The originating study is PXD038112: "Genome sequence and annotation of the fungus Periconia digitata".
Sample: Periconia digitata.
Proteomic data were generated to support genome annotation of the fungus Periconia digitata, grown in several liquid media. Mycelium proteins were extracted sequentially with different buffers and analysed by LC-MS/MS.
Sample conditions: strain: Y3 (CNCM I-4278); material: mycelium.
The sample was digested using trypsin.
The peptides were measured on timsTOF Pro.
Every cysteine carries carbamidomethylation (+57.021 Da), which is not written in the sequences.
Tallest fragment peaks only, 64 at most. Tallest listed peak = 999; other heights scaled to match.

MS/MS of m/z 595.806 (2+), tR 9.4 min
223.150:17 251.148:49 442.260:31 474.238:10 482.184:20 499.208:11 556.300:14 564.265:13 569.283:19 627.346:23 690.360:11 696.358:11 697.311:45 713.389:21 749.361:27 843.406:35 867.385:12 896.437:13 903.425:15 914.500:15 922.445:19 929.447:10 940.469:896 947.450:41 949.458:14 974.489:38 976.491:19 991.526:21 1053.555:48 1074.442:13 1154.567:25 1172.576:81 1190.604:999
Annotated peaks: 442.260 -> y4+; 556.300 -> y5+ +N; 627.346 -> y6+ +A; 843.406 -> y8+ +SE; 940.469 -> y9+ +P; 1053.555 -> y10+ +L; 251.148 -> b2+ +HL; 564.265 -> b5+ +PSE; 749.361 -> b7+ +AN; 947.450 -> b9+ +PT; 474.238 -> b9++; 922.445 -> y9-H2O+; 929.447 -> b9-H2O+; 223.150 -> a2+; 1190.604 -> precursor+; 499.208 -> internal PSEAN
Likeliest peptide: HLPSEANPTPK (prob. 0.99)
PTMs: none | Explained intensity: 85% | Source protein: Large ribosomal subunit protein eL20 domain-containing protein (PDIGIT_LOCUS12801, A0A9W4UMW8) | Position in protein: 81-91 | Precursor neutral mass: 1189.597 Da | Residues whose order the peaks leave open: S4-E5, P8-T9, P10-K11